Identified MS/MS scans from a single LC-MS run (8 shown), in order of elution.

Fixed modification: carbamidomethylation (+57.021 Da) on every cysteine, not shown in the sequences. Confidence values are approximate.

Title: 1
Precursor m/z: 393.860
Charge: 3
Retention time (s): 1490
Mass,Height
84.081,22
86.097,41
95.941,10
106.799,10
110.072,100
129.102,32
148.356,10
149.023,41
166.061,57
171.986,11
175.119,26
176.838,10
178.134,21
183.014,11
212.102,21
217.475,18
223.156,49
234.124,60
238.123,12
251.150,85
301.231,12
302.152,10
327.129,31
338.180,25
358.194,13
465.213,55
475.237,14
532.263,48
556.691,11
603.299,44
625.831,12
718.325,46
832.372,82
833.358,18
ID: LHPNDAGHYR [0.99]
Modifications: none | Species: Segatella baroniae | Order taken from the database: L1-H2
What each peak is:
y1	175.119
y2	338.180
y3	475.237
y3++	238.123
y4	532.263
y5	603.299
y5++	302.152
y6	718.325
y7	832.372
y8++	465.213
b2	251.150
a2	223.156
internal PN	212.102
internal PND	327.129
imm. L/I	86.097
imm. H	110.072

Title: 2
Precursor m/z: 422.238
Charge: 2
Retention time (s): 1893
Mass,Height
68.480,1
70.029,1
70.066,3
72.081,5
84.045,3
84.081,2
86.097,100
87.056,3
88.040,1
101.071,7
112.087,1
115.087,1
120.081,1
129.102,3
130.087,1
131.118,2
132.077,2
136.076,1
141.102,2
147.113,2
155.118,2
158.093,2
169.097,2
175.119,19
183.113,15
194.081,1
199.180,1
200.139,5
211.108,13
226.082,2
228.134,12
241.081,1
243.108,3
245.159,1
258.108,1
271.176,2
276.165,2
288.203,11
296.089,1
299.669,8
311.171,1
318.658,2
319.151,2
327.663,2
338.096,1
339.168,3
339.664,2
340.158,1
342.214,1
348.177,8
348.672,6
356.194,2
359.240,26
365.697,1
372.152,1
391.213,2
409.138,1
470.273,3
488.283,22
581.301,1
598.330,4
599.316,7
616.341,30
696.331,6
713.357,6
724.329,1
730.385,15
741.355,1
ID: LNQEALR [0.99]
Modifications: none | Species: Segatella baroniae | Order taken from the database: none
What each peak is:
y1	175.119
y2	288.203
y3	359.240
y4	488.283
y5	616.341
y6	730.385
y6++	365.697
b2	228.134
b3	356.194
y1-NH3	158.093
y2-NH3	271.176
y3-NH3	342.214
y4-H2O	470.273
y5-H2O	598.330
y5-NH3	599.316
y5-H2O++	299.669
y6-NH3	713.357
b2-NH3	211.108
b3-NH3	339.168
a2	200.139
internal NQ	243.108
internal QE	258.108
internal NQE	372.152
imm. E-H2O	84.045
imm. L/I	86.097
imm. N	87.056
imm. Q	101.071
imm. R-NH3	112.087

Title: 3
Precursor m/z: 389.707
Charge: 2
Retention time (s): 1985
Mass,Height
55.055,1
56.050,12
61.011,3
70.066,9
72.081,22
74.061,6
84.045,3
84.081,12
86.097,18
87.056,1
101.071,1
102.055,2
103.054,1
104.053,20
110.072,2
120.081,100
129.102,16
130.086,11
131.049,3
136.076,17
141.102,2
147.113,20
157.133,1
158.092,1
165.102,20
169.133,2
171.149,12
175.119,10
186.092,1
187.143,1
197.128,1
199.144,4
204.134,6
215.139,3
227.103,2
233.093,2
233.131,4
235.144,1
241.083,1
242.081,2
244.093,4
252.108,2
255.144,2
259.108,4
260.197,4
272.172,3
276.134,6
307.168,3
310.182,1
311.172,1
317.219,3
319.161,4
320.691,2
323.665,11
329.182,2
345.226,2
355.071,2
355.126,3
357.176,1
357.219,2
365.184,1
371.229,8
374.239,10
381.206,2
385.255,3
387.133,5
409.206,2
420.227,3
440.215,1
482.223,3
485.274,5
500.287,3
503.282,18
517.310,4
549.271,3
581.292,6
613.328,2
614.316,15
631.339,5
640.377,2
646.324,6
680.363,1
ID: FQEGGLK [0.99]
Modifications: none | Species: Segatella baroniae | Order taken from the database: none
What each peak is:
y1	147.113
y2	260.197
y3	317.219
y4	374.239
y5	503.282
y6	631.339
b2	276.134
y1-H2O	129.102
y1-NH3	130.086
y5-H2O	485.274
y6-H2O	613.328
y6-NH3	614.316
y6-H2O++	307.168
b2-NH3	259.108
internal EGG	244.093
internal EGGL	357.176
imm. E-H2O	84.045
imm. K-NH3	84.081
imm. L/I	86.097
imm. Q	101.071
imm. E	102.055
imm. F	120.081

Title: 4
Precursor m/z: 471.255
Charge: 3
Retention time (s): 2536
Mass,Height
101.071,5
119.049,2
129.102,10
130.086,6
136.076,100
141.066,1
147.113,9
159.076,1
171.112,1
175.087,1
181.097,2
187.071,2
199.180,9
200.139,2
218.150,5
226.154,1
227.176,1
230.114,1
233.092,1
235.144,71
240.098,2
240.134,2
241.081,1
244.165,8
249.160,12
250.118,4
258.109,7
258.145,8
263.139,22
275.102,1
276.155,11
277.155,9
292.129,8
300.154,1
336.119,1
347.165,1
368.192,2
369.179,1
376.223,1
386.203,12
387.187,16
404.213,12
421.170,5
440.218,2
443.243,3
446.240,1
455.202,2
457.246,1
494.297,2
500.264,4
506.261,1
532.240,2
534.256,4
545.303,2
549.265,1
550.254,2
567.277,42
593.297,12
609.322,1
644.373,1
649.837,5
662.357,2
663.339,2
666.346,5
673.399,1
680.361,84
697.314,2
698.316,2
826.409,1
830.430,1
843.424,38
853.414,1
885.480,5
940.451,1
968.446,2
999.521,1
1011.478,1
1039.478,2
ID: LLGENPDREGLAK [0.90]
Modifications: none | Species: Segatella baroniae | Order taken from the database: G3-E4, P6-D7, R8-L11
What each peak is:
y1	147.113
y2	218.150
y6	673.399
y8	885.480
y8++	443.243
y9	999.521
y9++	500.264
y11++	593.297
y12++	649.837
b2	227.176
y1-H2O	129.102
y1-NH3	130.086
y2-H2O	200.139
y7-NH3++	386.203
a2	199.180
Looks chimeric with: VYLYQEK, 2+, precursor 471.75. Ions: b2 263.139, y2 276.155, b3 376.223, y3 404.213, y4 567.277, y5 680.361, y6 843.424

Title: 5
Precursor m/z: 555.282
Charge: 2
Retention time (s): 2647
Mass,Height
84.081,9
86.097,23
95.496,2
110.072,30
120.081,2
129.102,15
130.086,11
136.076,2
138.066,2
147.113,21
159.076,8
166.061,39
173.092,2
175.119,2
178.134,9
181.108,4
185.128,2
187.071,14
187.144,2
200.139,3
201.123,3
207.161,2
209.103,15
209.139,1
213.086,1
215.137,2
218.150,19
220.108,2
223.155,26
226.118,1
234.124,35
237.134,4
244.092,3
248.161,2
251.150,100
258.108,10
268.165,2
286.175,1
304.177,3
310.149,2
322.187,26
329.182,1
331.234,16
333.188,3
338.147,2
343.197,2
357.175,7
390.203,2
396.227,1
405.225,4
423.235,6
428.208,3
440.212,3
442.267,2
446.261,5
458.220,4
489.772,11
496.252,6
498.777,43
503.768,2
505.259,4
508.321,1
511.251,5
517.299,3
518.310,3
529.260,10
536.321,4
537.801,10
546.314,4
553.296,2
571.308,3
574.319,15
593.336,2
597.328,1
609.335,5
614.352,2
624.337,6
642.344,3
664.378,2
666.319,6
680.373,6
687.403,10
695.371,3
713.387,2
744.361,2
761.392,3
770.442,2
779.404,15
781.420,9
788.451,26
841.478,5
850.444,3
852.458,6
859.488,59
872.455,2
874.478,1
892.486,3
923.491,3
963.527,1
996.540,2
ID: DAAATALYGTR [0.90]
Modifications: none | Species: Segatella baroniae | Order taken from the database: D1-A2, G9-T10
What each peak is:
y1	175.119
y3	333.188
y4	496.252
y5	609.335
y6	680.373
y7	781.420
y8	852.458
y9	923.491
b2	187.071
b3	258.108
a2	159.076
imm. L/I	86.097
imm. Y	136.076
Looks chimeric with: LHATLGADIAK, 2+, precursor 555.32. Ions: y1 147.113, y2 218.150, b2 251.150, b3 322.187, y3 331.234, b4 423.235, y4 446.261, y5 517.299, b5 536.321, y6 574.319, b7 664.378, y7 687.403, b8 779.404, y8 788.451, y9 859.488, b9 892.486, b10 963.527, y10 996.540

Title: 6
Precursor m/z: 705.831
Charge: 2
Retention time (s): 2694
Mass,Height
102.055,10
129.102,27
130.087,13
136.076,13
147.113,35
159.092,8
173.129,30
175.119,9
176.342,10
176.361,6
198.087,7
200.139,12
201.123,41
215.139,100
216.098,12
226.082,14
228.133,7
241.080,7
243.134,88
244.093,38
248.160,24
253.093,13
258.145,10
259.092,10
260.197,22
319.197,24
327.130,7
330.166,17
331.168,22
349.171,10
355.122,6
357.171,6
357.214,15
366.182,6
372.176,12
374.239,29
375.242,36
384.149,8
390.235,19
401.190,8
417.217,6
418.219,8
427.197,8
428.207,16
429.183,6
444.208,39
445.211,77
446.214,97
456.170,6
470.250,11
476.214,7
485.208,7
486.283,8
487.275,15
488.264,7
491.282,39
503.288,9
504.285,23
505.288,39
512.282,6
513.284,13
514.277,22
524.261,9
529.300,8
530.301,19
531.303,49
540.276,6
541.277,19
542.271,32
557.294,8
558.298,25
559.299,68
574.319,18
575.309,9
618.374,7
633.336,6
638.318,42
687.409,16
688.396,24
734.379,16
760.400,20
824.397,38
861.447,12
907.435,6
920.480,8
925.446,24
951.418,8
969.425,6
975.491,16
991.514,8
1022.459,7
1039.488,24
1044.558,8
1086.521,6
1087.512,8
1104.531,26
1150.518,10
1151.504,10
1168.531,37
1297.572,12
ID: IEENTWM(ox)TAATK [0.99]
Modifications: oxidation on M7 | Species: Segatella baroniae | Order taken from the database: none
What each peak is:
y1	147.113
y2	248.160
y3	319.197
y4	390.235
y5	491.282
y6	638.318
y7	824.397
y8	925.446
y9	1039.488
y10	1168.531
y11	1297.572
b2	243.134
b3	372.176
y1-H2O	129.102
y1-NH3	130.087
y6-CH4SO	574.319
y7-CH4SO	760.400
y8-CH4SO	861.447
y8-H2O	907.435
y9-CH4SO	975.491
y9-NH3	1022.459
y10-CH4SO	1104.531
y10-H2O	1150.518
y10-NH3	1151.504
a2	215.139
imm. E	102.055
imm. W	159.092
Looks chimeric with: GSNATSTGYSAQASVTNGSLSR, 3+, precursor 706.00. Ions: y1 175.119, y6 633.336, y7 734.379, y9 920.480, y10 991.514

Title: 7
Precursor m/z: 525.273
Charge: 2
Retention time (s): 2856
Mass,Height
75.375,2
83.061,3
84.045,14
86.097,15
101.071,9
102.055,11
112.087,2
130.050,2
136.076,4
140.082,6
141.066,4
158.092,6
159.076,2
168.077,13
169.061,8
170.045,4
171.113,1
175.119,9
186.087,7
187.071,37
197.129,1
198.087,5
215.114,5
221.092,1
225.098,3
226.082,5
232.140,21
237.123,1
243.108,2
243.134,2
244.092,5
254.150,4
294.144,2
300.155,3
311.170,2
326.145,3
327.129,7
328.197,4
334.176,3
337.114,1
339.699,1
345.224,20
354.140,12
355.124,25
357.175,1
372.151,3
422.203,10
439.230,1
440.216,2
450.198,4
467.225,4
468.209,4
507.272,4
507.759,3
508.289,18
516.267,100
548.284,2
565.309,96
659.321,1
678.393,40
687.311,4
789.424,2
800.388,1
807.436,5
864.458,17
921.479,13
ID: QGGELGYIGR [0.99]
Modifications: none | Species: Segatella baroniae | Order taken from the database: none
What each peak is:
y1	175.119
y2	232.140
y3	345.224
y4	508.289
y5	565.309
y6	678.393
y6++	339.699
y7	807.436
y8	864.458
y9	921.479
b2	186.087
b3	243.108
b4	372.151
y3-NH3	328.197
y5-NH3	548.284
y7-H2O	789.424
b2-H2O	168.077
b2-NH3	169.061
b3-H2O	225.098
b3-NH3	226.082
b4-H2O	354.140
b4-NH3	355.124
b5-H2O	467.225
b5-NH3	468.209
b7-H2O	687.311
b8-H2O	800.388
a1	101.071
a2	158.092
a3	215.114
parent-H2O++	516.267
internal GE-CO	159.076
internal LG	171.113
internal GE	187.071
internal GY	221.092
internal EL	243.134
internal GGE	244.092
internal GEL	300.155
internal LGY	334.176
internal GGEL	357.175
imm. E-H2O	84.045
imm. L/I	86.097
imm. E	102.055
imm. R-NH3	112.087
imm. Y	136.076

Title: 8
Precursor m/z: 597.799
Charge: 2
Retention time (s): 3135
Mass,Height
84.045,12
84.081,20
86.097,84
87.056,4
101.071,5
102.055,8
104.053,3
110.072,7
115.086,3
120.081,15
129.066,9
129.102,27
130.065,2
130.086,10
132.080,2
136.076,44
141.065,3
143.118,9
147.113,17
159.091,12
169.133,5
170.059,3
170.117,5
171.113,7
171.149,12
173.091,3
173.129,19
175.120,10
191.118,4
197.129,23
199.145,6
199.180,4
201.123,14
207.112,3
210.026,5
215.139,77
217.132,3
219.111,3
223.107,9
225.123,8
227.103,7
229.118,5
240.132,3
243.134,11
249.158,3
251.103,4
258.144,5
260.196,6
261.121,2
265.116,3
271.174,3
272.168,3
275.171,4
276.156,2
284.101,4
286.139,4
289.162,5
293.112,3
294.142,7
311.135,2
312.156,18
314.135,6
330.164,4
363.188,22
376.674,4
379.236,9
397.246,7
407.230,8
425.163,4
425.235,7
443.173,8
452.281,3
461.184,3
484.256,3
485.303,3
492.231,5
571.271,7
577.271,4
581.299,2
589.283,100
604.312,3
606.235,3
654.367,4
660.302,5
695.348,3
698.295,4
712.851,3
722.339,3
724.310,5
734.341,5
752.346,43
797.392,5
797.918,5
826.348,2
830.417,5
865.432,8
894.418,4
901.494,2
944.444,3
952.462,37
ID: EISLYPESEK [0.99]
Modifications: none | Species: Segatella baroniae | Order taken from the database: E1-I2
What each peak is:
y1	147.113
y2	276.156
y3	363.188
y4	492.231
y5	589.283
y6	752.346
y6++	376.674
y7	865.432
y8	952.462
b2	243.134
b3	330.164
y1-H2O	129.102
y1-NH3	130.086
y2-H2O	258.144
y5-H2O	571.271
y5-H2O++	286.139
y6-H2O	734.341
b2-H2O	225.123
b3-H2O	312.156
b4-H2O	425.235
a1	102.055
a2	215.139
internal IS-CO	173.129
internal IS	201.123
internal PE	227.103
internal YP	261.121
internal PES	314.135
imm. E-H2O	84.045
imm. K-NH3	84.081
imm. L/I	86.097
imm. Y	136.076

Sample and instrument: Sample source (organism): Segatella baroniae B14. Protein digestion was performed with trypsin. Which instrument and fragmentation? Q Exactive HF and HCD.